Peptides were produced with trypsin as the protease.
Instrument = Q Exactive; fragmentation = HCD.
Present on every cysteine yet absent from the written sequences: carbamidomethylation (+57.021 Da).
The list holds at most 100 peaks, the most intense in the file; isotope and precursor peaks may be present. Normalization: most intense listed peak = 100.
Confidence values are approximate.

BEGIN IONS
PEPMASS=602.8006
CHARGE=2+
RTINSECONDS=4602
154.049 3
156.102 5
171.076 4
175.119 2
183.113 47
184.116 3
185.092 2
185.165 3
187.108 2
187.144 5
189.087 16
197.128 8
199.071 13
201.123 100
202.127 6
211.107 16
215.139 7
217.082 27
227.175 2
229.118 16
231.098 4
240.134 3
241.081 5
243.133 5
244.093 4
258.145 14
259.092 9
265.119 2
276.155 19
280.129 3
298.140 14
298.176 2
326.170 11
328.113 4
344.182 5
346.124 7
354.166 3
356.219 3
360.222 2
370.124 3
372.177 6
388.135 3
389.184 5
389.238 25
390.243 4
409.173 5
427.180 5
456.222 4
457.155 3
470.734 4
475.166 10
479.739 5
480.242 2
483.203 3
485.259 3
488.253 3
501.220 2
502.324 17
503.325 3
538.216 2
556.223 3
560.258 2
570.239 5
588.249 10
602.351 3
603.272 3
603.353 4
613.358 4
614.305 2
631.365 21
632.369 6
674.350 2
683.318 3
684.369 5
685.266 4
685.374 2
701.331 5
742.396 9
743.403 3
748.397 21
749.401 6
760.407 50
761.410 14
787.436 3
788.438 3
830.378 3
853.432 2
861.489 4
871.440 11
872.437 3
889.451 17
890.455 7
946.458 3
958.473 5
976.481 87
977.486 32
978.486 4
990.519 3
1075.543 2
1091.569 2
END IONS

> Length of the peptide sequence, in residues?
The peptide has 10 residues.

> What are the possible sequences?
{"EVSEEELLEK": "99%"}

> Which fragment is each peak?
m/z 187.11: internal-VS
m/z 189.09: internal-SE-CO
m/z 199.07: internal-SE-H2O
m/z 201.12: a2
m/z 202.13: a2 M+1
m/z 211.11: b2-H2O
m/z 215.14: internal-EL-CO
m/z 217.08: internal-SE
m/z 227.18: internal-LL
m/z 229.12: b2
m/z 231.10: internal-EE-CO
m/z 241.08: internal-EE-H2O
m/z 243.13: internal-EL
m/z 258.15: y2-H2O
m/z 259.09: internal-EE
m/z 276.16: y2
m/z 298.14: b3-H2O
m/z 328.11: internal-SEE-H2O
m/z 346.12: internal-SEE
m/z 354.17: internal-EEL-H2O
m/z 356.22: internal-ELL
m/z 370.12: internal-EEE-H2O
m/z 372.18: internal-EEL
m/z 388.14: internal-EEE
m/z 389.24: y3
m/z 390.24: y3 M+1
m/z 427.18: b4-H2O
m/z 475.17: internal-SEEE
m/z 479.74: y8-H2O++
m/z 480.24: y8-H2O++ M+1
m/z 485.26: internal-EELL
m/z 501.22: internal-EEEL
m/z 502.32: y4
m/z 503.33: y4 M+1
m/z 556.22: b5-H2O
m/z 613.36: y5-H2O
m/z 631.37: y5
m/z 632.37: y5 M+1
m/z 685.27: b6-H2O
m/z 742.40: y6-H2O
m/z 743.40: y6-H2O M+1
m/z 760.41: y6
m/z 761.41: y6 M+1
m/z 871.44: y7-H2O
m/z 872.44: y7-H2O M+1
m/z 889.45: y7
m/z 890.46: y7 M+1
m/z 958.47: y8-H2O
m/z 976.48: y8
m/z 977.49: y8 M+1
m/z 978.49: y8 M+2
m/z 1075.54: y9

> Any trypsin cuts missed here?
Zero missed sites.

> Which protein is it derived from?
Probable transcriptional regulatory protein aq_1575 (aq_1575, O67517), residues 146 to 155.